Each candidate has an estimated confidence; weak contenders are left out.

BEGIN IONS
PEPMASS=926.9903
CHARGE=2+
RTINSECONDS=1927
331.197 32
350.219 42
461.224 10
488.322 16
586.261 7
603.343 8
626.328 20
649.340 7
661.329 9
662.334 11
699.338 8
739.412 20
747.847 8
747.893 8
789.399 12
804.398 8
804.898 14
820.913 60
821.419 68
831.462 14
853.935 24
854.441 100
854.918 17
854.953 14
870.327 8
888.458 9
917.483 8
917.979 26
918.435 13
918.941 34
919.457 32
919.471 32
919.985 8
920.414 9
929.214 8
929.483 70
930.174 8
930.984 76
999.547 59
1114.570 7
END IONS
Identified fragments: 488.322 -> y4; 603.343 -> y5 +D; 831.462 -> y7 +EV; 999.547 -> y9 +PA; 1114.570 -> y10 +D; 820.913 -> y14 2+; 350.219 -> b3 +VIH; 626.328 -> b5 +FE; 739.412 -> b6 +I; 854.441 -> b7 +D; 804.398 -> b14 2+; 853.935 -> b15 2+ +V; 917.979 -> precursor-H2O 2+; 804.898 -> b14 2+ 13C; 821.419 -> y14 2+ 13C
Rank 1: VIHFEIDPAEVDKNVK
Probability: 99%
Theoretical neutral mass: 1851.9731 Da
Share of listed intensity explained: 51%
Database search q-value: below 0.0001
Precursor neutral mass: 1851.966 Da
Order not fixed by the main ion series: V1-I2, F4-E5, P8-A9, E10-V11, K13-N14

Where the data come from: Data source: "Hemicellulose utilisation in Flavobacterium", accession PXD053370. This sample is of Flavobacterium sp. F52 origin. Sample conditions: material: whole cells; medium: minimal A medium with glucose. Digested with trypsin. Instrument: Orbitrap Fusion.